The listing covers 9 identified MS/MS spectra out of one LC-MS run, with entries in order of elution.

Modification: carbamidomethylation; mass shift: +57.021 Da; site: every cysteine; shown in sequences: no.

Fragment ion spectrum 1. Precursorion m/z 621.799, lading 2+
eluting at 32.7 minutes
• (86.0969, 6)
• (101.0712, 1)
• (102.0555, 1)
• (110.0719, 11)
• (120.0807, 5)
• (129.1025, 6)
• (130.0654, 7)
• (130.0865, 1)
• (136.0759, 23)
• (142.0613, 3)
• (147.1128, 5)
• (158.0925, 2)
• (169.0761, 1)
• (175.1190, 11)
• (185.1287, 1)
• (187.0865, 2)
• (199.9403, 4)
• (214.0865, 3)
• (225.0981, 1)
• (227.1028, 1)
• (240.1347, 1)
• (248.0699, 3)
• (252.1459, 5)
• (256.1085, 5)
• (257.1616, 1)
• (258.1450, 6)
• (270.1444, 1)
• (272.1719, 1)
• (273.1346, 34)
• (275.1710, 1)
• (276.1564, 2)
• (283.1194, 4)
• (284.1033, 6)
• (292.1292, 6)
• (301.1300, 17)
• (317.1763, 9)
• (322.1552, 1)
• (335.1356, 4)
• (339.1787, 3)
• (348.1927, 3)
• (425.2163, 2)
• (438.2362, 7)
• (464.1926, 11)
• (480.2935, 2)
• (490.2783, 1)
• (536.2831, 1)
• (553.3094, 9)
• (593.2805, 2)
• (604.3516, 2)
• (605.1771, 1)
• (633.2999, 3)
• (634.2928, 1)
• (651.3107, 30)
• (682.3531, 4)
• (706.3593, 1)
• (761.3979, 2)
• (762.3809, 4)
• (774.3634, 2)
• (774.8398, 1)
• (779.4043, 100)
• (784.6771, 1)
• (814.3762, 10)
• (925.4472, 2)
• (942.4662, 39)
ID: NWYPESYRK
Match probability: 0.99
Theoretical neutral mass: 1241.5829 Da
Matched intensity: 61%
Bond coverage: 5 of 8
Identified fragments:
ion	m/z
imm(E)	102.0555
y1-H2O	129.1025
y1-NH3	130.0865
imm(Y)	136.0759
y1	147.1128
int. PE	227.1028
a2	273.1346
b2-H2O	283.1194
b2-NH3	284.1033
b2	301.1300
b3	464.1926
y4-NH3	536.2831
y4	553.3094
int. PESYR	633.2999
y5	682.3531
y6-H2O	761.3979
y6-NH3	762.3809
y6	779.4043
y7-NH3	925.4472
y7	942.4662

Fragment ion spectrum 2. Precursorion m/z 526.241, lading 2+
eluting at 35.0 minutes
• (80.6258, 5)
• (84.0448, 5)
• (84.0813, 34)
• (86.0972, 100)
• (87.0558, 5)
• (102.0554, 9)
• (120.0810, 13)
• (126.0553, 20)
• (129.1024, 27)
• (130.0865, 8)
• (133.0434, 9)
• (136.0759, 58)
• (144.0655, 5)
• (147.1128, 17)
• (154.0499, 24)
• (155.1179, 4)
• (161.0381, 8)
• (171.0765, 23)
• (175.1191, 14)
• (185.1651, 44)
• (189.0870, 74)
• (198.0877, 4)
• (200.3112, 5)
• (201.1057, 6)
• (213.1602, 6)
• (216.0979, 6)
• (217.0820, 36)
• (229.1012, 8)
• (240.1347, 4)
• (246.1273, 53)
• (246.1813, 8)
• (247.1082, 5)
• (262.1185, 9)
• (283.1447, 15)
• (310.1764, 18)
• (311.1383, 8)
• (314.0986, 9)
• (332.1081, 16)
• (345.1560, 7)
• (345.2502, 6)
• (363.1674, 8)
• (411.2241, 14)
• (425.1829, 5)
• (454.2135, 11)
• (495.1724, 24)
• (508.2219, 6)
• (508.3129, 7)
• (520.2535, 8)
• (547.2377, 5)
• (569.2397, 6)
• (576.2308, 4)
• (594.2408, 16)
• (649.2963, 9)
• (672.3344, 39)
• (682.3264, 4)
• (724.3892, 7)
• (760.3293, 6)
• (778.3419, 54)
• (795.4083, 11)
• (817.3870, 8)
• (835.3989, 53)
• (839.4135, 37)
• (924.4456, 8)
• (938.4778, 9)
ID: SEYFNTYK
Match probability: 0.99
Theoretical neutral mass: 1050.4658 Da
Matched intensity: 40%
Bond coverage: 5 of 7
Identified fragments:
ion	m/z
imm(E-H2O)	84.0448
imm(K-NH3)	84.0813
imm(N)	87.0558
imm(E)	102.0554
imm(F)	120.0810
y1-H2O	129.1024
y1-NH3	130.0865
imm(Y)	136.0759
y1	147.1128
a2	189.0870
b2	217.0820
y2	310.1764
int. FNT-H2O	345.1560
int. FNT	363.1674
y3	411.2241
int. YFN	425.1829
y5	672.3344
y6-H2O	817.3870
y6	835.3989
Likely co-fragmented peptide: IVDSEYVVK (2+), giving b2 213.1602, y2 246.1813, y3 345.2502, y4 508.3129, y6 724.3892, y7 839.4135, y8 938.4778

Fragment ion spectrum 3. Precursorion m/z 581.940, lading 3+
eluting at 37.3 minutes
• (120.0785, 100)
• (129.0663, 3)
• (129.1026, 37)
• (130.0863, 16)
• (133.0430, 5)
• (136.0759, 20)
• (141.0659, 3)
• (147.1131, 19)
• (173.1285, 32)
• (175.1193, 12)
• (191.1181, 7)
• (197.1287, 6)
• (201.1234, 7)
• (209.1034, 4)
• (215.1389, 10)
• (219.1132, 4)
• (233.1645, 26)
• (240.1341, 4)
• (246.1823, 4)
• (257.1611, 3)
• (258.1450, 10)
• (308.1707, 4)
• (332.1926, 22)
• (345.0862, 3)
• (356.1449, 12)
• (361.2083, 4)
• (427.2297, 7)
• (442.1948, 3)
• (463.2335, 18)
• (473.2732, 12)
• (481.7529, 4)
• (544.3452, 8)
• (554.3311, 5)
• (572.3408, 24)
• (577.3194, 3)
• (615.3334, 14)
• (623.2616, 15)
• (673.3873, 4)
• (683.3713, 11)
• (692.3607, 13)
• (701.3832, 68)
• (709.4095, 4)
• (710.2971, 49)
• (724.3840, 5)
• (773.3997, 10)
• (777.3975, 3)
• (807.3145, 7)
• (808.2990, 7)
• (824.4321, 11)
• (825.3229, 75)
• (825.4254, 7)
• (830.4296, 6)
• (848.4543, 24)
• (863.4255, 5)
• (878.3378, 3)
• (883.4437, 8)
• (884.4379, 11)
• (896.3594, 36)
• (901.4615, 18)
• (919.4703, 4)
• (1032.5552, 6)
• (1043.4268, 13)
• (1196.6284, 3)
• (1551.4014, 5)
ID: KLGSSVEFADSCMGQK
Match probability: 0.99
Theoretical neutral mass: 1742.7968 Da
Matched intensity: 66%
Bond coverage: 10 of 15
Identified fragments:
ion	m/z
imm(F)	120.0785
y1-H2O	129.1026
y1-NH3	130.0863
imm(C(cam))	133.0430
y1	147.1131
int. FA-CO	191.1181
int. FA	219.1132
y2-H2O	257.1611
y2-NH3	258.1450
y3	332.1926
y4	463.2335
b5	473.2732
a6	544.3452
b6-H2O	554.3311
b6	572.3408
y5	623.2616
a7	673.3873
b7-H2O	683.3713
b7	701.3832
y6	710.2971
y7-H2O	807.3145
y7-NH3	808.2990
y7	825.3229
b8	848.4543
y8	896.3594
y9	1043.4268

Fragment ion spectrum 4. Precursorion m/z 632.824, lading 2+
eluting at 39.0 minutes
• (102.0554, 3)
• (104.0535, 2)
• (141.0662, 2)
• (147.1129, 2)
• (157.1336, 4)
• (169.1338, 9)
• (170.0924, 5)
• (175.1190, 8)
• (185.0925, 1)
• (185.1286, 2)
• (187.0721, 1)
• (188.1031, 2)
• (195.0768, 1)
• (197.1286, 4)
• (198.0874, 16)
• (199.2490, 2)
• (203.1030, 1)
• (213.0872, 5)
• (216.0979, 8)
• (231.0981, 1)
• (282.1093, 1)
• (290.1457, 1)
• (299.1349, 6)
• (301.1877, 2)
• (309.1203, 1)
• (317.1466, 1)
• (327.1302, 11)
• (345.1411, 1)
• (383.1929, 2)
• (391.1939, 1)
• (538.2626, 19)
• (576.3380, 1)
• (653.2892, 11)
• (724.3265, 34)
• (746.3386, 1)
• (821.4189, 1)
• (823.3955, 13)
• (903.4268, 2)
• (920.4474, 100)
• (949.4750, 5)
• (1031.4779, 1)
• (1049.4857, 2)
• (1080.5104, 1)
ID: IAMGANMSQTIK
Match probability: 0.90
Theoretical neutral mass: 1263.6315 Da
Matched intensity: 6%
Bond coverage: 5 of 11
Identified fragments:
ion	m/z
imm(M)	104.0535
y1	147.1129
a2	157.1336
b2	185.1286
y5	576.3380
y7	821.4189
y9	949.4750
y10	1080.5104
Likely co-fragmented peptide: GGTEPVADFTDR (2+), giving y1 175.1190, b3 216.0979, y2 290.1457, b4 345.1411, y3 391.1939, y4 538.2626, y5 653.2892, y6 724.3265, y7 823.3955, y8 920.4474, y9 1049.4857

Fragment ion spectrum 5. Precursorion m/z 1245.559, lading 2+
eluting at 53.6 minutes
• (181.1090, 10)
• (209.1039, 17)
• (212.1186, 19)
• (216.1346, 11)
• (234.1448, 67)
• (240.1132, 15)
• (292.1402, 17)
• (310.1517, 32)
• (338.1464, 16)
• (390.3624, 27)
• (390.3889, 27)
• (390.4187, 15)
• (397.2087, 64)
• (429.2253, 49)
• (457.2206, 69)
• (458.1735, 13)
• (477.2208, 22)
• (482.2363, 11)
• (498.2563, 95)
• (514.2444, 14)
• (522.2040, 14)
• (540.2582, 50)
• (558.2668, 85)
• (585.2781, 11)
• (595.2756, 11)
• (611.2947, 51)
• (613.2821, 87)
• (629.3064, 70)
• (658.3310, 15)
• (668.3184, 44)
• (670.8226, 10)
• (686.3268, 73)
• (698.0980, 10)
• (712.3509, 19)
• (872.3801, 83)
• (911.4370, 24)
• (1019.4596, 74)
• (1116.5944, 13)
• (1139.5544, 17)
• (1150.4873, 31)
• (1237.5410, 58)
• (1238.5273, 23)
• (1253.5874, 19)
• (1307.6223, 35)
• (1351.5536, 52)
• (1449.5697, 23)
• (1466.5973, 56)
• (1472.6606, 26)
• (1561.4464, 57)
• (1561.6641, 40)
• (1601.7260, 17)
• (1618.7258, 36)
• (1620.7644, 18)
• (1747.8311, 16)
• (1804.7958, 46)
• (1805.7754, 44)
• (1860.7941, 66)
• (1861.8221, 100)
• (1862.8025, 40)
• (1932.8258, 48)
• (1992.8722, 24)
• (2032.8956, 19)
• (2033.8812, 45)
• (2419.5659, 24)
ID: FTAHTAGPQLDNSMFCVDTYSK
Match probability: 0.99
Theoretical neutral mass: 2489.0991 Da
Matched intensity: 78%
Bond coverage: 16 of 21
Identified fragments:
ion	m/z
int. AH-CO	181.1090
int. AH	209.1039
y2-H2O	216.1346
y2	234.1448
int. TAH-H2O	292.1402
int. TAH	310.1517
y3	397.2087
a4	429.2253
b4	457.2206
y4	498.2563
int. FCVD	522.2040
b5-H2O	540.2582
b5	558.2668
y5-H2O	595.2756
b6-H2O	611.2947
y5	613.2821
b6	629.3064
a7	658.3310
b7-H2O	668.3184
b13^2+	670.8226
b7	686.3268
y6	712.3509
y7	872.3801
b9	911.4370
y8	1019.4596
b11	1139.5544
y9	1150.4873
y10	1237.5410
b12	1253.5874
y11	1351.5536
y12-NH3	1449.5697
y12	1466.5973
y13-H2O	1561.6641
b15-NH3	1601.7260
b15	1618.7258
y15	1804.7958
b17-NH3	1860.7941
y16	1861.8221
y17	1932.8258
b18	1992.8722
y18	2033.8812

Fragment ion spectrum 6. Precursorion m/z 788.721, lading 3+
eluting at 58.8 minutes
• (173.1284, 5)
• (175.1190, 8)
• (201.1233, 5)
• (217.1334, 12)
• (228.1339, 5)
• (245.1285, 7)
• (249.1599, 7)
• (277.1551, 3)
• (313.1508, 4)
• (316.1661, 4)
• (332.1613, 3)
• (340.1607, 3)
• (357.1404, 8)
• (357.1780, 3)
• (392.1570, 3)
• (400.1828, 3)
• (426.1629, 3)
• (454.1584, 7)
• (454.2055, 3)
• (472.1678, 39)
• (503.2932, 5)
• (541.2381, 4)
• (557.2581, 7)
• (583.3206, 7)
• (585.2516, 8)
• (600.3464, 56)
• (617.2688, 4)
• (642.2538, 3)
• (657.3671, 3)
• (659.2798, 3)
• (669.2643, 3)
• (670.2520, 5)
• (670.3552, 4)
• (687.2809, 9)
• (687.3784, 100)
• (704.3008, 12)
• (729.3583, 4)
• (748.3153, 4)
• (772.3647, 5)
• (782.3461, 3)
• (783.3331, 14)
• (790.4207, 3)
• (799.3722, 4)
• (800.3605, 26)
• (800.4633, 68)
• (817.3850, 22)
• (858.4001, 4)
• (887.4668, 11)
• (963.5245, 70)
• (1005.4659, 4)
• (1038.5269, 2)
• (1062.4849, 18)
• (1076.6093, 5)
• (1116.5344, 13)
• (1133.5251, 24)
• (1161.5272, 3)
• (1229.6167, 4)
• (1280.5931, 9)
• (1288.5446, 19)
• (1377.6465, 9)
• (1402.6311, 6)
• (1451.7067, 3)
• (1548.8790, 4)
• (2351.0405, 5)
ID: SPQNNYLPGSDDIYISPSQIR
Match probability: 0.99
Theoretical neutral mass: 2363.1394 Da
Matched intensity: 69%
Bond coverage: 11 of 20
Identified fragments:
ion	m/z
int. IS-CO	173.1284
y1	175.1190
int. IS	201.1233
int. YL-CO	249.1599
int. YL	277.1551
b3	313.1508
int. PQN	340.1607
int. PGSD	357.1404
int. NNY	392.1570
int. SPSQ	400.1828
int. PQNN	454.2055
int. PGSDD	472.1678
y4	503.2932
b5	541.2381
y5-NH3	583.3206
int. PGSDDI	585.2516
y5	600.3464
int. PQNNY	617.2688
y6-NH3	670.3552
y6	687.3784
b6	704.3008
b7-H2O	799.3722
b7-NH3	800.3605
y7	800.4633
b7	817.3850
y8	963.5245
y9	1076.6093
b12	1288.5446

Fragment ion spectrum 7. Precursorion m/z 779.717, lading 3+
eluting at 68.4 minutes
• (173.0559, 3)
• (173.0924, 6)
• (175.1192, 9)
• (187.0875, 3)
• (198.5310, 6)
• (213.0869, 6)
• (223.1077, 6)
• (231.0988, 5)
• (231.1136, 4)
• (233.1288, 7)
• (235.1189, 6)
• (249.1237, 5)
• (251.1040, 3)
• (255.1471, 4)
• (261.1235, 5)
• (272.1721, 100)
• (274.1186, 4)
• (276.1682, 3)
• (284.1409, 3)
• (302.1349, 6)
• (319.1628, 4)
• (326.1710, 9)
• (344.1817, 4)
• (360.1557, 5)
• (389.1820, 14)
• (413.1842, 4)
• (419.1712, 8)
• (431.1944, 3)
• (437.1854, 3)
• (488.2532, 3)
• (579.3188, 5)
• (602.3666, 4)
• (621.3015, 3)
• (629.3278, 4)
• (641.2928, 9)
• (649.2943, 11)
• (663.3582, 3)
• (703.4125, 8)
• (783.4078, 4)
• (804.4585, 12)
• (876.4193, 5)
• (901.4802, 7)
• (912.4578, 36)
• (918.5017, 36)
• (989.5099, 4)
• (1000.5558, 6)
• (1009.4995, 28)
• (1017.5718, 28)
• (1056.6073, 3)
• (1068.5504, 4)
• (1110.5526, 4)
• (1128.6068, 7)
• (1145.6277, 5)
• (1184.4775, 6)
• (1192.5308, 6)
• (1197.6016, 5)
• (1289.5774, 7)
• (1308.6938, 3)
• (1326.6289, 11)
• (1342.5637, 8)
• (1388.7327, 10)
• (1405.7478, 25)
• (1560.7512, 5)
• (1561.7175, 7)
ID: YSWILNPHEEGVPWELDPR
Match probability: 0.99
Theoretical neutral mass: 2336.1226 Da
Matched intensity: 41%
Bond coverage: 11 of 18
Identified fragments:
ion	m/z
y1	175.1192
a2	223.1077
b2	251.1040
y2-NH3	255.1471
y2	272.1721
int. LDP	326.1710
int. PWE	413.1842
b3-H2O	419.1712
b3	437.1854
y5	629.3278
int. PWELD	641.2928
int. PHEEGV	649.2943
b5	663.3582
y7	912.4578
y9	1068.5504
y10	1197.6016
b11	1326.6289
y13	1560.7512
Likely co-fragmented peptide: ETIIFTEVPYQVNTTNLVTR (3+), giving b2 231.0988, y2 276.1682, b3 344.1817, y5 602.3666, y6 703.4125, y7 804.4585, y8 918.5017, y9 1017.5718, y10 1145.6277, y11 1308.6938, y12 1405.7478

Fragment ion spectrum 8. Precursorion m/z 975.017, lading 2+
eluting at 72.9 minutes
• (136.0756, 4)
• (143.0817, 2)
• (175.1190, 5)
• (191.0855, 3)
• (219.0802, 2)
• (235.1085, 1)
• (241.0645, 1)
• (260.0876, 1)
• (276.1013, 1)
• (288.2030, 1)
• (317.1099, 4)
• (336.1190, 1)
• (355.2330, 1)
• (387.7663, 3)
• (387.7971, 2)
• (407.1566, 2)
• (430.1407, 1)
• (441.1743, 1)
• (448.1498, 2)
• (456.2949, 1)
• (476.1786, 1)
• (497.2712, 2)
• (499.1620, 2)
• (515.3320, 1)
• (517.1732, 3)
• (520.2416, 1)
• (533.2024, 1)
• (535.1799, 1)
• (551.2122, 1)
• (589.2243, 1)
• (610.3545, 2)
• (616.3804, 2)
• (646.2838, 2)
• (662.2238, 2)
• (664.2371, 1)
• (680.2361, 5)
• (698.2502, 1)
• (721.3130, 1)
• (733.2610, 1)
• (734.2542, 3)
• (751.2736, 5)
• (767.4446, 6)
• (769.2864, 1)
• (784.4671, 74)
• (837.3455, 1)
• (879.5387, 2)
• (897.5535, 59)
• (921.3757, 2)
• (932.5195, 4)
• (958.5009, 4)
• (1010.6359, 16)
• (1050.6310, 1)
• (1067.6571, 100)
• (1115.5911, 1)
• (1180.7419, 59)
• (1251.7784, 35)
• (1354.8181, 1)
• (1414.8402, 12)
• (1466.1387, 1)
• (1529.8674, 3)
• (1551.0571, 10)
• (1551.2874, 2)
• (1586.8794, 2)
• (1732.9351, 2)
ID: SMGSGDYALGILPATNLLR
Match probability: 0.99
Theoretical neutral mass: 1948.0088 Da
Matched intensity: 88%
Bond coverage: 15 of 18
Identified fragments:
ion	m/z
imm(Y)	136.0756
y1	175.1190
a2	191.0855
b2	219.0802
int. YA	235.1085
int. SGD	260.0876
b3	276.1013
y2	288.2030
int. GSGD	317.1099
int. GDY	336.1190
int. ALGI	355.2330
int. GDYA	407.1566
int. PATNL	497.2712
y4	515.3320
b6-H2O	517.1732
b6	535.1799
int. PATNLL	610.3545
y5	616.3804
b7-H2O	680.2361
b7	698.2502
b8-H2O	751.2736
y7-NH3	767.4446
b8	769.2864
y7	784.4671
y8-H2O	879.5387
y8	897.5535
b10-H2O	921.3757
y9	1010.6359
y10-NH3	1050.6310
y10	1067.6571
y11	1180.7419
y12	1251.7784
y13	1414.8402
y14	1529.8674
y15	1586.8794

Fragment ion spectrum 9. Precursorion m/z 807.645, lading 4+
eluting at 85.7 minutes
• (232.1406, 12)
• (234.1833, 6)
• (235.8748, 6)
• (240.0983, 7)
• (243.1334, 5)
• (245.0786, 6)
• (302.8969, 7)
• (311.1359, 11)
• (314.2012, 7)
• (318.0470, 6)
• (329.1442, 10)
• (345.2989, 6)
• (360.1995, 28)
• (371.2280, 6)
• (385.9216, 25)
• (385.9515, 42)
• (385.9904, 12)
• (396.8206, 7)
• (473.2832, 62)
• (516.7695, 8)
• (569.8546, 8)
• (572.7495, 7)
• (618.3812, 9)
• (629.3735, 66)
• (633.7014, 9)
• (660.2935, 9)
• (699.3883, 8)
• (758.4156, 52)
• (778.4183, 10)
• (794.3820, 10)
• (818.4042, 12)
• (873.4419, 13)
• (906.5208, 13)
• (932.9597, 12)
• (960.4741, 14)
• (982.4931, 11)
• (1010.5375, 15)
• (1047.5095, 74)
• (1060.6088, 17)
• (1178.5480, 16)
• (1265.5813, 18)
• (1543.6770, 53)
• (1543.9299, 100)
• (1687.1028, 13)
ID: LKEVSVDKFETEGTWNVSMSSDEGVIQGR
Match probability: 0.90
Theoretical neutral mass: 3226.5452 Da
Matched intensity: 43%
Bond coverage: 11 of 28
Identified fragments:
ion	m/z
y2	232.1406
int. DE	245.0786
y3	360.1995
b3	371.2280
y4	473.2832
y6	629.3735
y7	758.4156
y8	873.4419
y9	960.4741
y10	1047.5095
y11	1178.5480
y12	1265.5813

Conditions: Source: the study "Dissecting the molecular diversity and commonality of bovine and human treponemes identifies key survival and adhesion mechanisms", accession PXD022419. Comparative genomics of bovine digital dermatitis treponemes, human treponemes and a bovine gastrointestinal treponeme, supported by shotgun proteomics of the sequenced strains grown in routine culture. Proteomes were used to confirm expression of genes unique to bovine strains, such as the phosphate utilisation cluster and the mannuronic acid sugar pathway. Recorded for this sample: organism: Treponema phagedenis; material: cell pellet. The digesting enzyme was trypsin. Tandem mass spectra were obtained on Q Exactive.